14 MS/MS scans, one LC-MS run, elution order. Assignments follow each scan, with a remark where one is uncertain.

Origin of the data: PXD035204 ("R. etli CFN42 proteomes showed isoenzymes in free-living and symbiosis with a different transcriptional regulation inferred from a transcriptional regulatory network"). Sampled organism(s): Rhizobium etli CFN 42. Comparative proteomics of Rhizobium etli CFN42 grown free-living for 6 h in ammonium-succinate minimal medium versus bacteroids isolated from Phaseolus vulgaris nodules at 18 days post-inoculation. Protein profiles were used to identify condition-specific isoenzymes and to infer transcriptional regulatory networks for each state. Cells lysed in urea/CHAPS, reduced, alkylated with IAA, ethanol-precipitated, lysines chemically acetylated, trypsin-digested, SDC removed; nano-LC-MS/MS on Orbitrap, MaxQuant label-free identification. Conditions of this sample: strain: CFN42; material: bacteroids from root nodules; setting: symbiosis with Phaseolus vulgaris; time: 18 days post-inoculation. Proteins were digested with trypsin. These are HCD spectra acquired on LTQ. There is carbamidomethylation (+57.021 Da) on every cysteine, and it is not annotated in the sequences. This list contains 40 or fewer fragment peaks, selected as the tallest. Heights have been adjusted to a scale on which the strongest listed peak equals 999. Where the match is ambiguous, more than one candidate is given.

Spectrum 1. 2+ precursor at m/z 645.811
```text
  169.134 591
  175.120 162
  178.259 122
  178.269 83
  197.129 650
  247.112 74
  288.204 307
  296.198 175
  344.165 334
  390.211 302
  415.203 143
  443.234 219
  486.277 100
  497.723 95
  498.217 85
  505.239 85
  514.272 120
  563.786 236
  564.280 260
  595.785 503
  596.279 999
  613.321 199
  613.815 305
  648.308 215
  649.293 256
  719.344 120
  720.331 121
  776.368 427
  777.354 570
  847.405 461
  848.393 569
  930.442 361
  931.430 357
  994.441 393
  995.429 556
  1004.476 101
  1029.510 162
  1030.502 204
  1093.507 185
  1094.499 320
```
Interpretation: VPVM(ox)AGAGSN(deam)NTR (prob. 98%)
Calculated monoisotopic mass: 1289.6034 Da
Organism: Rhizobium etli
Observed mass: 1289.607 Da
Peak identities: 169.134 is a_2; 175.120 is y_1; 197.129 is b_2; 247.112 is int VM(ox); 296.198 is b_3; 344.165 is int PVM(ox); 390.211 is y_3; 415.203 is int PVM(ox)A; 443.234 is b_4; 486.277 is a_5; 498.217 is y_10++; 505.239 is y_4; 514.272 is b_5; 564.280 is y_12-CH4SO++; 596.279 is y_12++; 613.815 is parent-CH4SO++; 649.293 is y_6; 720.331 is y_7; 777.354 is y_8; 848.393 is y_9; 931.430 is y_10-CH4SO; 995.429 is y_10; 1030.502 is y_11-CH4SO; 1094.499 is y_11

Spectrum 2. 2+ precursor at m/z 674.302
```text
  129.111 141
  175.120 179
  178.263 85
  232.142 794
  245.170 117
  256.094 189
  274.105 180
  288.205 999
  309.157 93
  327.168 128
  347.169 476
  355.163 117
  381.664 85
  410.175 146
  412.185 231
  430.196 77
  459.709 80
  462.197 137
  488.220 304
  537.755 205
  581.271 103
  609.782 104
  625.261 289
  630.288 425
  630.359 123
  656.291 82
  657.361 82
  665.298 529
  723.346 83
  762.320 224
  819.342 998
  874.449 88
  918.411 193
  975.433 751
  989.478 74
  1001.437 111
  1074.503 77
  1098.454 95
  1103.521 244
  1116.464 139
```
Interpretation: EGSVGVGHYDN(deam)GR (prob. 99%)
Calculated monoisotopic mass: 1346.5851 Da
Observed mass: 1346.589 Da
Peak identities: 175.120 is y_1; 232.142 is y_2; 256.094 is b_3-H2O; 274.105 is b_3; 347.169 is y_3; 355.163 is b_4-H2O; 381.664 is y_6++; 410.175 is y_7++; 412.185 is b_5-H2O; 430.196 is b_5; 459.709 is y_8++; 462.197 is y_4; 488.220 is y_9++; 537.755 is y_10++; 581.271 is y_11++; 609.782 is y_12++; 625.261 is y_5; 665.298 is parent-H2O++; 723.346 is b_8; 762.320 is y_6; 819.342 is y_7; 918.411 is y_8; 975.433 is y_9; 1001.437 is b_10; 1074.503 is y_10; 1098.454 is b_11-H2O; 1116.464 is b_11

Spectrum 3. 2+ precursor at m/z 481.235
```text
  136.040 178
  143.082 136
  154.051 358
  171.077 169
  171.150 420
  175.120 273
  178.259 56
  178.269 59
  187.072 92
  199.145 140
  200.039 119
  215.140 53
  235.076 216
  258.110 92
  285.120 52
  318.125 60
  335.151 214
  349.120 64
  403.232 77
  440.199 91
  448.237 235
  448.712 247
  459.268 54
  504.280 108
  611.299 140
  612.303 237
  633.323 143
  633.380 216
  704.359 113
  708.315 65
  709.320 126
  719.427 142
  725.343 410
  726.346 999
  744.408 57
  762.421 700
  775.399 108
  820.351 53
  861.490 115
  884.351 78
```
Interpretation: ADAAQ(deam)TLDR (prob. 90%)
Calculated monoisotopic mass: 960.4512 Da
Organism: Rhizobium etli
Observed mass: 960.455 Da
Peak identities: 175.120 is y_1; 187.072 is b_2; 258.110 is b_3; 403.232 is y_3; 504.280 is y_4; 633.323 is y_5; 704.359 is y_6; 775.399 is y_7

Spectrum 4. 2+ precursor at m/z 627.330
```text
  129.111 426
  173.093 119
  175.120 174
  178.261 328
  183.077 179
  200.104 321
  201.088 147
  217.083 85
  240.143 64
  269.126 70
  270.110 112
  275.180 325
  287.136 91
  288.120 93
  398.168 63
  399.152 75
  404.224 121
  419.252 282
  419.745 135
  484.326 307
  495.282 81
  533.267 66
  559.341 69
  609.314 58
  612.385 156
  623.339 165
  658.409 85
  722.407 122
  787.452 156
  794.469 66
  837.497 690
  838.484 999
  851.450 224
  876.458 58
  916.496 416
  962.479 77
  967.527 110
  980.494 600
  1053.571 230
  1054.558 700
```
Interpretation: AQSEPQ(deam)QPVLR (prob. 95%)
Calculated monoisotopic mass: 1252.6412 Da
Organism: Rhizobium etli
Observed mass: 1252.645 Da
Peak identities: 175.120 is y_1; 183.077 is b_2-NH3; 200.104 is b_2; 217.083 is int SE; 269.126 is b_3-H2O; 270.110 is b_3-NH3; 287.136 is b_3; 398.168 is b_4-H2O; 399.152 is b_4-NH3; 419.745 is y_7++; 484.326 is y_4; 612.385 is y_5; 838.484 is y_7; 967.527 is y_8; 1054.558 is y_9

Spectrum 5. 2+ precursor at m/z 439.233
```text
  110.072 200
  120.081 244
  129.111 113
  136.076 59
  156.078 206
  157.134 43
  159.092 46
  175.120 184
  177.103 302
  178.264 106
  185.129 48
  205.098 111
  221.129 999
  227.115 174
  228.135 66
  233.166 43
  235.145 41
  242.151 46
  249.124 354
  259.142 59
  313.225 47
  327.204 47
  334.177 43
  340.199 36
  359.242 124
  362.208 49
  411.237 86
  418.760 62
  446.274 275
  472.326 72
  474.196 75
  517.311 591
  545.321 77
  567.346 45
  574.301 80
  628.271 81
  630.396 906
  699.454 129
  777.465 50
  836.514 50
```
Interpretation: GFVYAIAH (prob. 95%)
Calculated monoisotopic mass: 876.4494 Da
Organism: Rhizobium etli
Observed mass: 876.451 Da
Peak identities: 110.072 is Imm-H; 120.081 is Imm-F; 136.076 is Imm-Y; 156.078 is y_1; 177.103 is a_2; 205.098 is b_2; 227.115 is y_2; 334.177 is int VYA; 340.199 is y_3; 411.237 is y_4; 574.301 is y_5

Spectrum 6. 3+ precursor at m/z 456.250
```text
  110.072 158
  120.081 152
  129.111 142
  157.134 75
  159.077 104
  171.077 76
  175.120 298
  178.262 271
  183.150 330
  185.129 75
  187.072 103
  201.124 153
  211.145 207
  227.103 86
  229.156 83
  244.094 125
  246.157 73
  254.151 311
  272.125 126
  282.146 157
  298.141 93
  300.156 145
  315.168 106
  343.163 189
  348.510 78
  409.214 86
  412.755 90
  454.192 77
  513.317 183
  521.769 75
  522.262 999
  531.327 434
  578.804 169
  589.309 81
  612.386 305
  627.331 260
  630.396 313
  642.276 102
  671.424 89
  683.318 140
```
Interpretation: IPLPELN(deam)EERR (prob. 95%)
Calculated monoisotopic mass: 1365.7252 Da
Organism: Rhizobium etli
Observed mass: 1365.728 Da
Peak identities: 175.120 is y_1; 183.150 is a_2; 211.145 is b_2; 348.510 is y_8+++; 409.214 is y_6++; 522.262 is y_8++; 578.804 is y_9++; 589.309 is y_4; 627.331 is y_10++

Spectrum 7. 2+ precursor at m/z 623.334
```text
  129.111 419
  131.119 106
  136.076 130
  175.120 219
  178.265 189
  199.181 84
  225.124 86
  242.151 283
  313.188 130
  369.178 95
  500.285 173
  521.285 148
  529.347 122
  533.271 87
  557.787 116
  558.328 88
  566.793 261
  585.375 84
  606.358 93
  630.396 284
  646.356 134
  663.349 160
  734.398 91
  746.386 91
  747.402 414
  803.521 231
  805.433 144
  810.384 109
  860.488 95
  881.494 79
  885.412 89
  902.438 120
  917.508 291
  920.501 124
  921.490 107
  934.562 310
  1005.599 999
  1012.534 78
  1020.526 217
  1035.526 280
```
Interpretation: LPN(deam)TANIAFQR (prob. 85%); or LPNTAN(deam)IAFQR (prob. 15%)
Calculated monoisotopic mass: 1244.6513 Da
Organism: Rhizobium etli
Observed mass: 1244.653 Da
Peak identities for the first candidate: 175.120 is y_1; 521.285 is y_4; 557.787 is y_10-H2O++; 566.793 is y_10++; 920.501 is y_8; 1035.526 is y_9

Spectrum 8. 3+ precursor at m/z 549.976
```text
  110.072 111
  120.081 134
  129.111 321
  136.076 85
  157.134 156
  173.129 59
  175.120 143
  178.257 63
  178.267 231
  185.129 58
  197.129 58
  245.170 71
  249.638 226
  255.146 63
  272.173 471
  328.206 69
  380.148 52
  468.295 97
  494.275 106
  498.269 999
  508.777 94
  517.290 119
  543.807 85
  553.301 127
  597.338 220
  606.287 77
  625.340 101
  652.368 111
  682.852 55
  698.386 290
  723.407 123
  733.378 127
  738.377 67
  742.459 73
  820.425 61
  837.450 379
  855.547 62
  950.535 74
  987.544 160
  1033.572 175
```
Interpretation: VPLN(deam)QVANITVPEPR (prob. 50%); or VPLNQ(deam)VANITVPEPR (prob. 45%)
Organism: Rhizobium etli
Observed mass: 1646.906 Da
Peak identities for the first candidate: 175.120 is y_1; 197.129 is b_2; 249.638 is y_4++; 255.146 is y_2-NH3; 272.173 is y_2; 498.269 is y_4; 553.301 is b_5; 597.338 is y_5; 652.368 is b_6; 698.386 is y_6; 723.407 is b_7; 820.425 is b_8-NH3; 837.450 is b_8; 950.535 is b_9; 1033.572 is b_10-H2O

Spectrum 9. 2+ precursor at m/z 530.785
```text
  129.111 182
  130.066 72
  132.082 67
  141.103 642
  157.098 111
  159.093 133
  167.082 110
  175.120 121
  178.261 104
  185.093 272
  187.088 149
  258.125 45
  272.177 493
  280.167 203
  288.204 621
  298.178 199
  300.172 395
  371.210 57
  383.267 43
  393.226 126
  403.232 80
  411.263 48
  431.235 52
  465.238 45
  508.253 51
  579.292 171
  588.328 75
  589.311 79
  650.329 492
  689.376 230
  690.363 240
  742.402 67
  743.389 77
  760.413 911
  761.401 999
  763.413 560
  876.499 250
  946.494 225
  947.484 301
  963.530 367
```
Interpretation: IWATWN(deam)LR (prob. 99%)
Calculated monoisotopic mass: 1059.5502 Da
Organism: Rhizobium etli
Observed mass: 1059.555 Da
Peak identities: 159.093 is Imm-W; 175.120 is y_1; 272.177 is a_2; 288.204 is y_2; 300.172 is b_2; 371.210 is b_3; 403.232 is y_3; 465.238 is y_7-H2O++; 589.311 is y_4; 690.363 is y_5; 743.389 is y_6-H2O; 761.401 is y_6; 947.484 is y_7

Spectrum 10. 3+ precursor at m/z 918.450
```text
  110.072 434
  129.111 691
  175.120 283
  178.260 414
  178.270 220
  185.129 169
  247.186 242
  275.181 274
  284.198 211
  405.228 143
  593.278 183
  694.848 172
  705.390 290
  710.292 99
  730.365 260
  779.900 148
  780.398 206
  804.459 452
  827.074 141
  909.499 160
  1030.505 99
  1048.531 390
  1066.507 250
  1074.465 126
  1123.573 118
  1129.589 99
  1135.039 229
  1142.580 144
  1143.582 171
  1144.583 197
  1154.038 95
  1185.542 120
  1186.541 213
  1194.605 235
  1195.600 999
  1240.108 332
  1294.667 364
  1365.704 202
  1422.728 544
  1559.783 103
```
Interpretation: unidentified
Observed mass: 2752.328 Da

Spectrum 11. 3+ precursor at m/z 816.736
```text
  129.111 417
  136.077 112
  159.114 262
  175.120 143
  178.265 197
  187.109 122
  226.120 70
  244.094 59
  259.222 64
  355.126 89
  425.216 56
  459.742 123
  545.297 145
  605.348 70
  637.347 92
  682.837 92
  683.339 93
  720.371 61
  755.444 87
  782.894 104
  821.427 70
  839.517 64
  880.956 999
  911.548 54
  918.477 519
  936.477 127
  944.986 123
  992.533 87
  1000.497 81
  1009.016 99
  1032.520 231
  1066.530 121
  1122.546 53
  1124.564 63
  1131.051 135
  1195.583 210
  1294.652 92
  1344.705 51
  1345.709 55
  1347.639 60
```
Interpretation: SVEDQQPVSLPEETRDWLYR isolated at M+1 (prob. 90%)
Calculated monoisotopic mass: 2446.1765 Da
Organism: Rhizobium etli
Observed mass: 2447.186 Da (M+1 peak)
Peak identities: 136.077 is Imm-Y; 159.114 is a_2; 175.120 is y_1; 187.109 is b_2; 226.120 is int QP; 244.094 is int DQ; 637.347 is y_4; 682.837 is y_10++; 683.339 is y_10++ iso1; 782.894 is y_12++; 880.956 is y_14++; 936.477 is y_15-NH3++; 944.986 is y_15++; 1000.497 is y_16-NH3++; 1009.016 is y_16++; 1066.530 is y_17++; 1122.546 is y_18-NH3++; 1131.051 is y_18++; 1347.639 is y_10-NH3

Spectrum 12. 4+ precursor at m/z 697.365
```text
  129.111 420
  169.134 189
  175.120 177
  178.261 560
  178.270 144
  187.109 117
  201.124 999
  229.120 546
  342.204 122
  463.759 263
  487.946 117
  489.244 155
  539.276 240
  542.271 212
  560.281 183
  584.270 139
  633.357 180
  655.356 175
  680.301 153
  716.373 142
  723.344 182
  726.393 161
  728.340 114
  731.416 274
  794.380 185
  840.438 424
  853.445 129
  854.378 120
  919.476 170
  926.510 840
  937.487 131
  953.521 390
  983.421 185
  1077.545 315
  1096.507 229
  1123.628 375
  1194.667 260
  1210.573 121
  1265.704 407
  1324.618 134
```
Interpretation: DLLEGSAHGSTAANPVAAGLLNAIETHR isolated at M+1 (prob. 90%)
Calculated monoisotopic mass: 2784.4155 Da
Organism: Rhizobium etli
Observed mass: 2785.431 Da (M+1 peak)
Peak identities: 175.120 is y_1; 201.124 is a_2; 229.120 is b_2; 342.204 is b_3; 487.946 is y_14+++; 542.271 is y_4; 633.357 is y_12++; 655.356 is y_5; 726.393 is y_6; 731.416 is y_14++; 840.438 is y_7; 953.521 is y_8; 1123.628 is y_10; 1194.667 is y_11; 1210.573 is b_13; 1265.704 is y_12; 1324.618 is b_14

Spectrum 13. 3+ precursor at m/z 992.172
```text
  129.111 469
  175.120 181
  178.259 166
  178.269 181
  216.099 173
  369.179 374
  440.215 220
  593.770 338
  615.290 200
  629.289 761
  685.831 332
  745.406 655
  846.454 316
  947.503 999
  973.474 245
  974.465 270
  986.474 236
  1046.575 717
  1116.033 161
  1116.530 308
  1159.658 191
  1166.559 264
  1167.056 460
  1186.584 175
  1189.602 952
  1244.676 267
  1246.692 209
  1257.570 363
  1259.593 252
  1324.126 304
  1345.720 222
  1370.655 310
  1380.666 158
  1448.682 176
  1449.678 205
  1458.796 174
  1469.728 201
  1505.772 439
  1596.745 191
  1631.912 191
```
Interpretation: DLPHWHDIDGALVNGSSLVTTPMTLQR isolated at M+1 (prob. 70%); or DLPHWHDIDGALVN(deam)GSSLVTTPMTLQR (prob. 15%)
Organism: Rhizobium etli
Observed mass: 2973.494 Da (M+1 peak)
Peak identities for the first candidate: 175.120 is y_1; 593.770 is b_10++; 629.289 is b_11++; 685.831 is b_12++; 745.406 is y_6; 846.454 is y_7; 947.503 is y_8; 1046.575 is y_9; 1159.658 is y_10; 1246.692 is y_11; 1257.570 is b_11; 1370.655 is b_12; 1469.728 is b_13

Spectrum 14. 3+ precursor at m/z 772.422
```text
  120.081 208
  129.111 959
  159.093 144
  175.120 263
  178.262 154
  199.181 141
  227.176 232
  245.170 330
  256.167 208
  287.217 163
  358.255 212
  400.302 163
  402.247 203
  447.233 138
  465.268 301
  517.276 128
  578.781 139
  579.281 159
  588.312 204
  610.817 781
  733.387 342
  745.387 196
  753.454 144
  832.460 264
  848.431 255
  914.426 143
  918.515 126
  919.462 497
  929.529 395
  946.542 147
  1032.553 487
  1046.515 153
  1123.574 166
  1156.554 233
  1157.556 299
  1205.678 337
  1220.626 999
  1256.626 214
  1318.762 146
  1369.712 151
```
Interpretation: RVLDEADDIEVLLVGTGTELR isolated at M+2 (prob. 80%); or something unlisted (prob. 20%)
Observed mass: 2314.244 Da (M+2 peak)
Peak identities: 120.081 is b_2-NH3++; 175.120 is y_1; 578.781 is b_10++; 579.281 is b_10++ iso1; 733.387 is y_7; 832.460 is y_8; 914.426 is b_8; 1156.554 is b_10; 1157.556 is b_10 iso1